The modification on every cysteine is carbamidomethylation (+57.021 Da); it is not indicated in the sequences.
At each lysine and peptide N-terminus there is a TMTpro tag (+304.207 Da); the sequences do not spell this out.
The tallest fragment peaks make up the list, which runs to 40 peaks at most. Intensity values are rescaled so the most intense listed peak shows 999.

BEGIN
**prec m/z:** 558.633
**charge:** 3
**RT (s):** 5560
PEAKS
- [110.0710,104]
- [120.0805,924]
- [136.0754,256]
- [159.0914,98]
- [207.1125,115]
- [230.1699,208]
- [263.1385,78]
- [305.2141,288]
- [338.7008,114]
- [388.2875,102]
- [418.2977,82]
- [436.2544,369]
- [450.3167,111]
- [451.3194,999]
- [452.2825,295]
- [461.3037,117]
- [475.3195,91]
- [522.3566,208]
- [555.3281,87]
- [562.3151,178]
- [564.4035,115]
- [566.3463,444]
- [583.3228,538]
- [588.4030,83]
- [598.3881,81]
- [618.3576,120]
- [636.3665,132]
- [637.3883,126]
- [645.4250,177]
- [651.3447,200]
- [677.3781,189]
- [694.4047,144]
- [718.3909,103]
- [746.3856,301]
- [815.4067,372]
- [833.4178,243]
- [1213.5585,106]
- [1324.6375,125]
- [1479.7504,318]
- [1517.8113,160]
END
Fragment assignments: 451.3194 y1; 566.3463 y2; 694.4047 y3; 436.2544 b1; 583.3228 b2; 746.3856 b3; 833.4178 b4; 677.3781 y3-NH3; 338.7008 y3-H2O²⁺; 815.4067 b4-H2O; 555.3281 a2; 718.3909 a3; 120.0805 F immonium; 136.0754 Y immonium; 305.2141 whole tag
Call: MFYSFQDK (confidence 99%)
Theoretical neutral mass: 1672.8780 Da
Explained intensity: 60%
Bond coverage: 7 of 7
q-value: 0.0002

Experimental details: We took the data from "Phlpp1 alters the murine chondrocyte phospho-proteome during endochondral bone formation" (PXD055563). The biological source of the sample is Mus musculus. The sample: material: chondrocytes; extract: total protein (unenriched); fraction: 06. Proteolytic enzyme: trypsin. What were the spectra measured on? Orbitrap Fusion Lumos.